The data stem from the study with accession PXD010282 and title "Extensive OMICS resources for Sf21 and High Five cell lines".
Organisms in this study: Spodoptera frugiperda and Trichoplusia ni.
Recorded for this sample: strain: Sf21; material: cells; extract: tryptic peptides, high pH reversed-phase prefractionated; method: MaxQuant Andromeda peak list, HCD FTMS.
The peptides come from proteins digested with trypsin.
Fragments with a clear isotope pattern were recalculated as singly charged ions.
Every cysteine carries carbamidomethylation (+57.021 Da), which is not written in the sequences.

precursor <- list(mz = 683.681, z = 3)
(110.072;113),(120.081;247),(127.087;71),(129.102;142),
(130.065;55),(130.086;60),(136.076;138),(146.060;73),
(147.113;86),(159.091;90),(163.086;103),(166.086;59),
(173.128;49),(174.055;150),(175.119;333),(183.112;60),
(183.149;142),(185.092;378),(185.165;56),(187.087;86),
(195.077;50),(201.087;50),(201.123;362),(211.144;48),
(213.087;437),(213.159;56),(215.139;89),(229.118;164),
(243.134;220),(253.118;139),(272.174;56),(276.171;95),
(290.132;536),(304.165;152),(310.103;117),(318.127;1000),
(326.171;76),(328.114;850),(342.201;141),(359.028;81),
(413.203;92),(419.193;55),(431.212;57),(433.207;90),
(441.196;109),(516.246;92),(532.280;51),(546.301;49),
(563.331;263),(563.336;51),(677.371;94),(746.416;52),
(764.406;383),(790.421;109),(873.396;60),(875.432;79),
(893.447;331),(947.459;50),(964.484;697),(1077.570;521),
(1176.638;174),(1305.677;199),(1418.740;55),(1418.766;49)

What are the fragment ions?
- 175.119: y1 +R
- 563.331: y4 +PYK
- 677.371: y5 +N
- 764.406: y6 +S
- 893.447: y7 +E
- 964.484: y8 +A
- 1077.570: y9 +L
- 1176.638: y10 +V
- 1305.677: y11 +E
- 1418.766: y12 +L
- 213.087: b2 +DP
- 328.114: b3 +D
- 441.196: b4 +L
- 873.396: b7 +W(kyn)LE
- 546.301: y4-NH3
- 875.432: y7-H2O
- 947.459: y8-NH3
- 195.077: b2-H2O
- 310.103: b3-H2O
- 185.092: a2
- 413.203: a4
- 185.165: internal VL-CO
- 201.087: internal AE
- 201.123: internal DL-CO
- 213.159: internal VL
- 215.139: internal LE-CO
- 229.118: internal DL
- 243.134: internal LE
- 276.171: internal LW(kyn)-CO
- 304.165: internal LW(kyn)
- 326.171: internal PDL
- 342.201: internal LEV
- 419.193: internal DLW(kyn)
- 433.207: internal W(kyn)LE
- 516.246: internal PDLW(kyn)
- 532.280: internal DLW(kyn)L
- 136.076: imm Y
- 159.091: imm W

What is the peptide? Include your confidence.
  DPDLW(kyn)LEVLAESNPYKR - fairly confident, 90%

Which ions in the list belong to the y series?
y1, y4, y5, y6, y7, y8, y9, y10, y11 and y12.